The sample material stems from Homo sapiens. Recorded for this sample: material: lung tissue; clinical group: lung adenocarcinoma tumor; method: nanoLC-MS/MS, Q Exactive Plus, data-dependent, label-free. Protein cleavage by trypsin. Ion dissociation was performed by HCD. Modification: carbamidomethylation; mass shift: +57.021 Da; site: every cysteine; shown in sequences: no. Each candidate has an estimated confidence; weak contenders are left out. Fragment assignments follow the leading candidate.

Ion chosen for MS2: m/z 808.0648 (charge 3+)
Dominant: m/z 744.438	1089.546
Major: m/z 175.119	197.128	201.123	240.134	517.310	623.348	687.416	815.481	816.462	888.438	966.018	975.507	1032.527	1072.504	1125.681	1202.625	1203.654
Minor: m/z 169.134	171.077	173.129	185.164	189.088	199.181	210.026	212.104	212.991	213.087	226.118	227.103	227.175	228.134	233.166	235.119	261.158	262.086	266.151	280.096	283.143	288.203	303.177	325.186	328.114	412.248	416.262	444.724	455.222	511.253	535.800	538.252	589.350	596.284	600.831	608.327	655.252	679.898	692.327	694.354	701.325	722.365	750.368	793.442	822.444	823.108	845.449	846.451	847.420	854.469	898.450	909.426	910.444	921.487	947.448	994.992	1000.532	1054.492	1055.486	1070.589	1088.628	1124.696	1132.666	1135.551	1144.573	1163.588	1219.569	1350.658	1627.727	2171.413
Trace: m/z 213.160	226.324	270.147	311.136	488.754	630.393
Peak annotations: y1 (175.12), int(PD) (213.09), b4-NH3++ (227.10), int(LN) (228.13), int(FL-CO) (233.17), b2-H2O (240.13), int(FL) (261.16), y3 (303.18), int(PLN) (325.19), int(PDD) (328.11), y4 (416.26), b8++ (455.22), y5 (517.31), int(PDDPL) (538.25), y6 (630.39), y7 (687.42), y8 (744.44), y9 (815.48), b8 (909.43), y10 (975.51), y11 (1032.53), b9-H2O (1054.49), b9-NH3 (1055.49), b9 (1072.50), y12 (1089.55), y13 (1202.63), b10 (1219.57)
Peptide: EKPDDPLNYFLGGCAGGLTLGAR as its M+1 isotope
Confidence in the match: fairly confident
Alternative assignments: none found
Matched intensity: 52%
Bonds covered: 14 of 22
Precursor neutral mass: 2421.173 Da (M+1 peak)
Stretches of unproven order: E1-N8, G21-A22